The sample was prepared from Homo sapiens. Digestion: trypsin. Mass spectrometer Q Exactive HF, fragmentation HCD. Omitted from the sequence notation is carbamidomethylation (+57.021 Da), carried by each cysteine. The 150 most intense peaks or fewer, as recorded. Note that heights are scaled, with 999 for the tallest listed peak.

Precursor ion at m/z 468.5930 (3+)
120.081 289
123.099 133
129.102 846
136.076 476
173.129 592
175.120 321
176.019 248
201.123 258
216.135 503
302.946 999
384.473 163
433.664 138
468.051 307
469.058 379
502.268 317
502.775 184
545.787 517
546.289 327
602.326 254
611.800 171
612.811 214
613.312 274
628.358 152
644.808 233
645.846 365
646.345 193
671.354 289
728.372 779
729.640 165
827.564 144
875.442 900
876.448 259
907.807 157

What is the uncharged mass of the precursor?
(m/z − 1.00728) × 3 = 1402.757 Da.

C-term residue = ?
Arginine, R.

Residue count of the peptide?
Number of residues: 13.

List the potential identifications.
LSISKFGPGDQVR 0.99

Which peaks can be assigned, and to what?
immonium F: 120.081
a2: 173.129
y1: 175.120
b2: 201.123
internal SK: 216.135
y9^2: 502.268
y10^2: 545.787
y10^2 isotope: 546.289
y11^2: 602.326
y12^2: 645.846
y12^2 isotope: 646.345
y6: 671.354
y7: 728.372
y8: 875.442
y8 isotope: 876.448

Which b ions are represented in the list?
b2.

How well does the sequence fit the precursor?
The m/z calculates to 468.5929, so the error is +0.2 ppm.

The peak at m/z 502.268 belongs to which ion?
The annotation at m/z 502.268 is y9^2, which stands for the last 9 residues (KFGPGDQVR), charge 2+.

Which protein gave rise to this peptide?
Arf-GAP with coiled-coil, ANK repeat and PH domain-containing protein 2 (ACAP2, Q15057), residues 539 to 551.